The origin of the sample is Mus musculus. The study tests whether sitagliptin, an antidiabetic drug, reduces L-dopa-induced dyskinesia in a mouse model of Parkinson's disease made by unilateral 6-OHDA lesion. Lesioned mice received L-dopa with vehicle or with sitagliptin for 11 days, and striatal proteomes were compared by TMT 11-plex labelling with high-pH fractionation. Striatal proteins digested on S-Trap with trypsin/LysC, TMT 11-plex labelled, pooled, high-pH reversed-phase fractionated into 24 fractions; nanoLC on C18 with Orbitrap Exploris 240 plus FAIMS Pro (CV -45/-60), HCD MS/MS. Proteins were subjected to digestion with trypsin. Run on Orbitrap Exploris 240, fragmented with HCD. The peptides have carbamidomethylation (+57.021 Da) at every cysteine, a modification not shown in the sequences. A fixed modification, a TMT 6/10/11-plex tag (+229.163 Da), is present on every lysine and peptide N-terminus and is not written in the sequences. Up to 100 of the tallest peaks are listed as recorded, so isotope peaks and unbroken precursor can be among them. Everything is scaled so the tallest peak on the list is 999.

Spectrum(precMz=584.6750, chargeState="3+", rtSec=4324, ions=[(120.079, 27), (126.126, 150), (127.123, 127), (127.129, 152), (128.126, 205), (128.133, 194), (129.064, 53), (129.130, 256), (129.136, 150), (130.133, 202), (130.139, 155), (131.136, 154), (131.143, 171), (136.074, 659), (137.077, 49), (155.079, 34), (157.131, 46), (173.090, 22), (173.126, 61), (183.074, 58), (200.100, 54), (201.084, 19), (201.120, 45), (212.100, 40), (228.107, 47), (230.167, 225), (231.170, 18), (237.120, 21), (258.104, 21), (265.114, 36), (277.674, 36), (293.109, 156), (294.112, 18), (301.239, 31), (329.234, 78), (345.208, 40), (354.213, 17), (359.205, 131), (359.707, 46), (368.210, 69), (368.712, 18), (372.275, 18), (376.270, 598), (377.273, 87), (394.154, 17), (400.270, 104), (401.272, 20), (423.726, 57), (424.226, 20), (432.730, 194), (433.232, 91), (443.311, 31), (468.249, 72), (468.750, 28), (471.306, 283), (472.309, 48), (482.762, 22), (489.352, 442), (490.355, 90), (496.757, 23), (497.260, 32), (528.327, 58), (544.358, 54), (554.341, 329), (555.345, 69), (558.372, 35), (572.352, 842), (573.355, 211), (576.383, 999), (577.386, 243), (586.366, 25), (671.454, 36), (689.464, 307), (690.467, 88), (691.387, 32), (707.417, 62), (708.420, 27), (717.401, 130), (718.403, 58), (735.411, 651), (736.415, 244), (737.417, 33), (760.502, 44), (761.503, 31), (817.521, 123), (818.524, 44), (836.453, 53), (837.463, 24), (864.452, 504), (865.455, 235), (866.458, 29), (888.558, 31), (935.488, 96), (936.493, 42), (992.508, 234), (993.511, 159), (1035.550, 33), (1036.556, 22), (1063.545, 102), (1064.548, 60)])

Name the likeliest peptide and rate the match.
VAATYEAGALSLK
Confidence: confident, 99%
Alternatives: none

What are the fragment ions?
376.270,y1
489.352,y2
576.383,y3
689.464,y4
760.502,y5
817.521,y6
888.558,y7
329.234,b1
400.270,b2
471.306,b3
572.352,b4
735.411,b5
864.452,b6
935.488,b7
992.508,b8
1063.545,b9
558.372,y3-18
671.454,y4-18
554.341,b4-18
717.401,b5-18
301.239,a1
372.275,a2
443.311,a3
544.358,a4
707.417,a5
836.453,a6
1035.550,a9
129.064,internal AG
155.079,internal AT-18
173.090,internal AT
173.126,internal LS-28
183.074,internal EA-18
200.100,internal AGA
201.084,internal EA
201.120,internal LS
237.120,internal TY-28
258.104,internal EAG
265.114,internal TY
293.109,internal YE
394.154,internal TYE
136.074,imm(Y)
230.167,tag ion
126.126,tag reporter
127.123,tag reporter
127.129,tag reporter
128.126,tag reporter
128.133,tag reporter
129.130,tag reporter
129.136,tag reporter
130.133,tag reporter
130.139,tag reporter
131.136,tag reporter
131.143,tag reporter
137.077,imm(Y) iso1
231.170,tag ion iso1
294.112,internal YE iso1
377.273,y1 iso1
401.272,b2 iso1
472.309,b3 iso1
490.355,y2 iso1
555.345,b4-18 iso1
573.355,b4 iso1
577.386,y3 iso1
690.467,y4 iso1
708.420,a5 iso1
718.403,b5-18 iso1
736.415,b5 iso1
737.417,b5 iso2
761.503,y5 iso1
818.524,y6 iso1
837.463,a6 iso1
865.455,b6 iso1
866.458,b6 iso2
936.493,b7 iso1
993.511,b8 iso1
1036.556,a9 iso1
1064.548,b9 iso1

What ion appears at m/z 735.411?
The identity of the m/z 735.411 peak is b5: the first 5 residues (VAATY), charge 1+.